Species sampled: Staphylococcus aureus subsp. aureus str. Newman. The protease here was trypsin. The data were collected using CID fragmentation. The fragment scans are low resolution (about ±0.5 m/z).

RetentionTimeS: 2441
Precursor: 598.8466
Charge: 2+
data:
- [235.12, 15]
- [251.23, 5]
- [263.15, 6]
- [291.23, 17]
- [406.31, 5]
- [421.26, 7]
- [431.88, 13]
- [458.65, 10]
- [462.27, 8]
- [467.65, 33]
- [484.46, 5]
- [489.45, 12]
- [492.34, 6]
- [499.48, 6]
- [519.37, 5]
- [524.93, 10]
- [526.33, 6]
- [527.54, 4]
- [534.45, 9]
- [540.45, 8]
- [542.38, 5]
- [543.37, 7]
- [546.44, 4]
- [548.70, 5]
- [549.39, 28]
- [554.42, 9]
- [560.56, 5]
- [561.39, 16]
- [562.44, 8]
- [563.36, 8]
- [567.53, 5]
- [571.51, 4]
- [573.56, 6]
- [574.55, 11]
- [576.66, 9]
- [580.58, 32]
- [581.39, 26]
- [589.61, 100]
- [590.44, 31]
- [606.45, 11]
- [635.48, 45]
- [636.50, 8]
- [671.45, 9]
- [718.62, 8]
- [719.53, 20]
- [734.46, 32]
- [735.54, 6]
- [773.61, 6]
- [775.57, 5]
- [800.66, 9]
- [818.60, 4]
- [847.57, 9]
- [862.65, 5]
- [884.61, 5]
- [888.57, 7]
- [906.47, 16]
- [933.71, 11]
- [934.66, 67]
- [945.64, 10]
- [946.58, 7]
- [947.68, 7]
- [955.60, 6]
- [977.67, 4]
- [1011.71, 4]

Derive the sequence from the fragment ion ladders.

Taking the precursor at m/z 598.8466 with its charge of 2+, we get a neutral mass of 1195.679 Da.

From a start of water plus a proton (19.018), the y ions read from the C-terminal end:
y(n) 291.23: +272.21 = a gap (residues unknown)
y(n) 406.31: +115.08 = D
y(n) 519.37: +113.06 = L/I
y(n) 606.45: +87.08 = S
y(n) 719.53: +113.08 = L/I
y(n) 847.57: +128.04 = K/Q
y(n) 934.66: +87.09 = S
The last y ion falls 262.03 short of MH+, which corresponds to a gap consistent with D + F, or D + M(+15.99), or M + M, or V + Y

We read the b series from the N-terminus, starting from a proton (1.007):
b2 263.15: +262.14 = a gap consistent with D + F, or D + M(+15.99), or M + M, or V + Y
b(n) 906.47: +643.32 = a gap (residues unknown)
From the final b ion to the whole peptide (MH+ minus water): 272.21 = a gap (residues unknown)

So far the sequence reads [262.14]S(K/Q)LSLD[272.21], with masses in place of the unread parts. Read L as L or I.

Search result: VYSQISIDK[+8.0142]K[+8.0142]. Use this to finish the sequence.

The gap of 262.14 is VY, calculated 262.132.
The gap of 272.21 is K[+8.0142]K[+8.0142], calculated 272.218.
Its calculated mass is 1195.678 Da, and the precursor gives 1195.679.

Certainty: almost certain, 99%
Peak identities:
- y2, 291.23
- y3, 406.31
- y4, 519.37
- y5, 606.45
- y6, 719.53
- y7, 847.57
- y8, 934.66
- y8 2+, 467.65
- y9 2+, 549.39
- b2, 263.15
- b8, 906.47
- b7-H2O, 773.61
- b8-H2O, 888.57
- a2, 235.12
- parent-H2O 2+, 589.61